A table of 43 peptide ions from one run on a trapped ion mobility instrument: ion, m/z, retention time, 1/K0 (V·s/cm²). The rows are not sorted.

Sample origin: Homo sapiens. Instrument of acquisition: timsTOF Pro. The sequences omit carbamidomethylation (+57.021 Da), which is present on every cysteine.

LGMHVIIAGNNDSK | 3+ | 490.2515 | 40.5 min | 0.801
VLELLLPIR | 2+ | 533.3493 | 85.7 min | 0.871
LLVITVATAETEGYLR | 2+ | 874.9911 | 85.6 min | 1.117
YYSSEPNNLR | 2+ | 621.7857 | 28.0 min | 0.937
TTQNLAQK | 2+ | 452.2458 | 1.1 min | 0.794
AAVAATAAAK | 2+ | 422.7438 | 12.9 min | 0.771
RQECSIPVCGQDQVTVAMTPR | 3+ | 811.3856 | 51.6 min | 0.952
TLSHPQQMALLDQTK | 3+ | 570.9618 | 43.7 min | 0.814
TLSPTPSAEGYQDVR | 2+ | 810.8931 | 41.8 min | 1.083
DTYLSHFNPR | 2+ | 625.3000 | 43.0 min | 0.956
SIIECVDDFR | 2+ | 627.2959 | 60.6 min | 0.927
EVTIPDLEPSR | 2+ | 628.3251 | 57.2 min | 0.904
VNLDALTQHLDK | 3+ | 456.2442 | 53.5 min | 0.781
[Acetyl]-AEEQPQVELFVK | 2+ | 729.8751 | 73.9 min | 1.019
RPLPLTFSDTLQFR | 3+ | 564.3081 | 72.4 min | 0.812
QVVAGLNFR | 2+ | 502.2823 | 48.9 min | 0.855
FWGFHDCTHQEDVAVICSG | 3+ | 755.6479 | 65.1 min | 0.897
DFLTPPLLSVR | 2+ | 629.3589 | 86.9 min | 0.947
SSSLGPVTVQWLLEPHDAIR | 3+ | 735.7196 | 86.4 min | 0.935
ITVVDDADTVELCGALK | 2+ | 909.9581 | 69.4 min | 1.124
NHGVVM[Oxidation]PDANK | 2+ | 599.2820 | 11.5 min | 0.876
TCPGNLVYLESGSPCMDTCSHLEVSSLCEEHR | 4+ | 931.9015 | 66.8 min | 1.075
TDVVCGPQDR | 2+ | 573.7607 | 23.9 min | 0.887
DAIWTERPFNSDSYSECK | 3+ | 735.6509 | 58.2 min | 0.895
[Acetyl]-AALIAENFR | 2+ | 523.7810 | 82.4 min | 0.876
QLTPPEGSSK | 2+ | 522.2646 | 21.4 min | 0.846
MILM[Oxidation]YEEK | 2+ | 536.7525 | 40.8 min | 0.895
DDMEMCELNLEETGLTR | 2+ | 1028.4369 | 75.0 min | 1.173
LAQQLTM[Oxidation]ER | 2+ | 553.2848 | 26.5 min | 0.900
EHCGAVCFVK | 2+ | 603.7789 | 26.9 min | 0.895
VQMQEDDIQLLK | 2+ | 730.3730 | 58.3 min | 1.036
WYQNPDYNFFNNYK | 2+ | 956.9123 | 71.5 min | 1.140
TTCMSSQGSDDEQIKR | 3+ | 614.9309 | 21.3 min | 0.850
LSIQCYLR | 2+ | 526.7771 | 56.1 min | 0.880
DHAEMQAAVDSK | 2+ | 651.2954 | 21.1 min | 0.938
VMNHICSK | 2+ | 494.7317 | 4.0 min | 0.841
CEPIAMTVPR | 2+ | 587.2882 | 46.7 min | 0.917
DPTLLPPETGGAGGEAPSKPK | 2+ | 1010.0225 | 44.5 min | 1.193
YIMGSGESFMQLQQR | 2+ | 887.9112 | 64.4 min | 1.111
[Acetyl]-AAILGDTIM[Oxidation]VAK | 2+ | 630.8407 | 84.7 min | 0.974
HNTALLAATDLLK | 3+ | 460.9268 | 61.8 min | 0.800
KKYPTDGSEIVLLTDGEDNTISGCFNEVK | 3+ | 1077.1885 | 71.0 min | 1.087
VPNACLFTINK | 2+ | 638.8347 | 56.0 min | 0.942